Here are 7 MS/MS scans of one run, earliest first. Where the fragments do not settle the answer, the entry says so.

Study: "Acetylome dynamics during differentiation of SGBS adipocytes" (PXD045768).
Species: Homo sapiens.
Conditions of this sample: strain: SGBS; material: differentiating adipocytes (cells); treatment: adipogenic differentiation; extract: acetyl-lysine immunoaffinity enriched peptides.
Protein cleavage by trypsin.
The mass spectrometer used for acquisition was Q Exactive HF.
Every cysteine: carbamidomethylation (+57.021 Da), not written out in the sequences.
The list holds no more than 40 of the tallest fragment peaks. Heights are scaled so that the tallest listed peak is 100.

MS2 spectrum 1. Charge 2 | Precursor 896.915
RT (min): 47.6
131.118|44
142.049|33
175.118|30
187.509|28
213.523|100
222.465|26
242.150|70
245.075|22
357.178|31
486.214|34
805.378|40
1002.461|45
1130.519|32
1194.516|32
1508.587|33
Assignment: LQDEIQNM[Oxidation]K[Acetyl]EEMAR (confidence 85%)
Monoisotopic mass: 1791.8131 Da
Explained peaks:
131.118|44 (unassigned)
142.049|33 (unassigned)
175.118|30 (y1)
187.509|28 (unassigned)
213.523|100 (unassigned)
222.465|26 (unassigned)
242.150|70 (b2)
245.075|22 (unassigned)
357.178|31 (b3)
486.214|34 (b4)
805.378|40 (y6)
1002.461|45 (y8-CH4SO)
1130.519|32 (y9-CH4SO)
1194.516|32 (y9)
1508.587|33 (unassigned)

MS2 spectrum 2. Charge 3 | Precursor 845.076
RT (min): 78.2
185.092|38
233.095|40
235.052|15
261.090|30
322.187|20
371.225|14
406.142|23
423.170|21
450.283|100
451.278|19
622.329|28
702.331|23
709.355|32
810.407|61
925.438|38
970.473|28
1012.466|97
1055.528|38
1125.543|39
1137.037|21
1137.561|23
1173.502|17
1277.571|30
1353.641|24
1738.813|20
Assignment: EMYK[Acetyl]TDLEKDIISDTSGDFRK (confidence 95%)
Monoisotopic mass: 2532.2054 Da
Explained peaks:
185.092|38 (unassigned)
233.095|40 (a2)
235.052|15 (unassigned)
261.090|30 (b2)
322.187|20 (unassigned)
371.225|14 (internal LEK)
406.142|23 (b3-H2O)
423.170|21 (unassigned)
450.283|100 (y3)
451.278|19 (unassigned)
622.329|28 (y5)
702.331|23 (unassigned)
709.355|32 (y6)
810.407|61 (y7)
925.438|38 (y8)
970.473|28 (y17++)
1012.466|97 (y9)
1055.528|38 (y18++)
1125.543|39 (y10)
1137.037|21 (unassigned)
1137.561|23 (unassigned)
1173.502|17 (unassigned)
1277.571|30 (b10-H2O)
1353.641|24 (y12)
1738.813|20 (unassigned)

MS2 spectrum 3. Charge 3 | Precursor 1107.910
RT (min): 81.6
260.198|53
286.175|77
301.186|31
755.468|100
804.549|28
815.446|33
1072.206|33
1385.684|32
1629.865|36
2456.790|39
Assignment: SVVLM[Oxidation]SHLGRPDGVPMPDK[Acetyl]YSLEPVAVELK (confidence 35%) or SVVLMSHLGRPDGVPM[Oxidation]PDK[Acetyl]YSLEPVAVELK (confidence 25%)
Positional isomers that this scan does not fully resolve.
Explained peaks, assuming the first:
260.198|53 (y2)
286.175|77 (b3)
301.186|31 (unassigned)
755.468|100 (y7)
804.549|28 (unassigned)
815.446|33 (y14++)
1072.206|33 (unassigned)
1385.684|32 (unassigned)
1629.865|36 (y14)
2456.790|39 (unassigned)

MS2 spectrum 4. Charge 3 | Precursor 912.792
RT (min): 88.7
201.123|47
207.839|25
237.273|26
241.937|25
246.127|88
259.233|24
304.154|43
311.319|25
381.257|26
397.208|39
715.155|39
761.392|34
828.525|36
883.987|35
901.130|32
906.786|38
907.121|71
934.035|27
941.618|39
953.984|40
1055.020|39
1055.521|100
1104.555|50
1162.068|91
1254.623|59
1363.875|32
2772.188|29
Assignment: EVGKDVSDEK[Acetyl]LRDYIWNTLNSGR (confidence 90%)
Monoisotopic mass: 2735.3515 Da
Explained peaks:
201.123|47 (a2)
207.839|25 (unassigned)
237.273|26 (unassigned)
241.937|25 (unassigned)
246.127|88 (unassigned)
259.233|24 (unassigned)
304.154|43 (unassigned)
311.319|25 (unassigned)
381.257|26 (unassigned)
397.208|39 (b4-NH3)
715.155|39 (unassigned)
761.392|34 (y7)
828.525|36 (unassigned)
883.987|35 (unassigned)
901.130|32 (unassigned)
906.786|38 (prec-H2O+++)
907.121|71 (prec-NH3+++)
934.035|27 (unassigned)
941.618|39 (unassigned)
953.984|40 (y15++)
1055.020|39 (y17++)
1055.521|100 (unassigned)
1104.555|50 (y18++)
1162.068|91 (y19++)
1254.623|59 (y21++)
1363.875|32 (unassigned)
2772.188|29 (unassigned)

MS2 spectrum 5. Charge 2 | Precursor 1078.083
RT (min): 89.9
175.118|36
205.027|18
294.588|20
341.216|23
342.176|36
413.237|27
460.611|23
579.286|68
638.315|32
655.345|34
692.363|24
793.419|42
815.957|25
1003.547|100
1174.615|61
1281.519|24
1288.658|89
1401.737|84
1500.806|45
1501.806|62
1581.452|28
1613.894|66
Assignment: AENGK[Acetyl]LVINGNPITIFQER (confidence 98%)
Monoisotopic mass: 2154.1433 Da
Explained peaks:
175.118|36 (y1)
205.027|18 (unassigned)
294.588|20 (unassigned)
341.216|23 (internal GK[Acetyl]L)
342.176|36 (internal NGK[Acetyl])
413.237|27 (unassigned)
460.611|23 (unassigned)
579.286|68 (y4)
638.315|32 (b6-NH3)
655.345|34 (b6)
692.363|24 (y5)
793.419|42 (y6)
815.957|25 (unassigned)
1003.547|100 (y8)
1174.615|61 (y10)
1281.519|24 (unassigned)
1288.658|89 (y11)
1401.737|84 (y12)
1500.806|45 (y13)
1501.806|62 (y13 M+1)
1581.452|28 (unassigned)
1613.894|66 (y14)

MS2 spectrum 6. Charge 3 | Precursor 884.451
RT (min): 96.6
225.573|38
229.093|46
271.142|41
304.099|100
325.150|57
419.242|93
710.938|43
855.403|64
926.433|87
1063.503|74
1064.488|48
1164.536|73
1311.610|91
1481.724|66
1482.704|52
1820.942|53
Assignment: QAAAAGIFLNNVK[Acetyl]FTHAFSSDLMR (confidence 90%)
Monoisotopic mass: 2650.3326 Da
Explained peaks:
225.573|38 (unassigned)
229.093|46 (internal NN)
271.142|41 (b3)
304.099|100 (unassigned)
325.150|57 (b4-NH3)
419.242|93 (y3)
710.938|43 (unassigned)
855.403|64 (y7)
926.433|87 (y8)
1063.503|74 (y9)
1064.488|48 (unassigned)
1164.536|73 (y10)
1311.610|91 (y11)
1481.724|66 (y12)
1482.704|52 (unassigned)
1820.942|53 (unassigned)

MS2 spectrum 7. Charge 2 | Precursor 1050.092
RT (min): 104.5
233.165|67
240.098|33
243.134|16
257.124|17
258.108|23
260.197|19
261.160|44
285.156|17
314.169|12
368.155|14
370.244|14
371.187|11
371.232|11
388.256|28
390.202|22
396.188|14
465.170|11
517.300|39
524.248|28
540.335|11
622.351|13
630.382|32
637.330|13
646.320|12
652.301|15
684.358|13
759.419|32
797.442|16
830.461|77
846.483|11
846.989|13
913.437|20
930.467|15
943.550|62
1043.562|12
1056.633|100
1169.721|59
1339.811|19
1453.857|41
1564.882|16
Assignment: FLEQQNK[Acetyl]ILLAELEQLK (confidence 99%)
Monoisotopic mass: 2098.1674 Da
Explained peaks:
233.165|67 (a2)
240.098|33 (internal EQ-H2O)
243.134|16 (internal LE)
257.124|17 (internal QQ)
258.108|23 (internal EQ)
260.197|19 (y2)
261.160|44 (b2)
285.156|17 (internal NK[Acetyl])
314.169|12 (internal LAE)
368.155|14 (unassigned)
370.244|14 (y3-H2O)
371.187|11 (unassigned)
371.232|11 (y3-NH3)
388.256|28 (y3)
390.202|22 (b3)
396.188|14 (unassigned)
465.170|11 (unassigned)
517.300|39 (y4)
524.248|28 (unassigned)
540.335|11 (unassigned)
622.351|13 (unassigned)
630.382|32 (y5)
637.330|13 (unassigned)
646.320|12 (b5)
652.301|15 (unassigned)
684.358|13 (unassigned)
759.419|32 (y6)
797.442|16 (unassigned)
830.461|77 (y7)
846.483|11 (y14-H2O++)
846.989|13 (y14-NH3++)
913.437|20 (b7-NH3)
930.467|15 (b7)
943.550|62 (y8)
1043.562|12 (b8)
1056.633|100 (y9)
1169.721|59 (y10)
1339.811|19 (y11)
1453.857|41 (y12)
1564.882|16 (b13-H2O)